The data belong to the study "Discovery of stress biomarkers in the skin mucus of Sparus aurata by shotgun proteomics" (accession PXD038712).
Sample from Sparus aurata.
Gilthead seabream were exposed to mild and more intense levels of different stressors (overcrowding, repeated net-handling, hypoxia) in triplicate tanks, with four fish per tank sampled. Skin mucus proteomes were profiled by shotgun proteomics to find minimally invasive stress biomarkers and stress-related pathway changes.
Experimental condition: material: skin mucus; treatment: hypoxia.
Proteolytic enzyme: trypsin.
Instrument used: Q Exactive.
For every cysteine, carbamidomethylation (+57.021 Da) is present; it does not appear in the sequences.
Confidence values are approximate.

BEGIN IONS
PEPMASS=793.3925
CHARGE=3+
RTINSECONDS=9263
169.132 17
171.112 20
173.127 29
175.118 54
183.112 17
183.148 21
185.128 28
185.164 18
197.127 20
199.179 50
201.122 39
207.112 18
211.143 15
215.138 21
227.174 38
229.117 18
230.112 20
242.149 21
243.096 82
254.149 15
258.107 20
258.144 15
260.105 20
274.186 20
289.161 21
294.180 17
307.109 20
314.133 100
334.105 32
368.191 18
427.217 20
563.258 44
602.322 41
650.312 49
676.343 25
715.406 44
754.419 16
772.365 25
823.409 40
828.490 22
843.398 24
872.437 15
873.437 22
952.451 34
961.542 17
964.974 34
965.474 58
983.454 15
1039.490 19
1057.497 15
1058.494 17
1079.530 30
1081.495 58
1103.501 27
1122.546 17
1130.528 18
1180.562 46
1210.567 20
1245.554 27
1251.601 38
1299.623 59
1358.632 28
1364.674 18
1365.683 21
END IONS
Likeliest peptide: (ac)-AEALTTQEQLAVEEFLCEVR (0.99)
PTMs: acetylation on the N-terminus | Theoretical neutral mass: 2377.1471 Da | Intensity explained: 32% | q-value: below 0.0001 | Order not fixed by the main ion series: A1-E2, T5-Q9, C17-E18
Fragment assignments:
175.118 y(1)
274.186 y(2)
563.258 y(4)
676.343 y(5)
823.409 y(6)
952.451 y(7)
1081.495 y(8)
1180.562 y(9)
1251.601 y(10)
1364.674 y(11)
243.096 b(2)
314.133 b(3)
427.217 b(4)
1365.683 y(11) iso1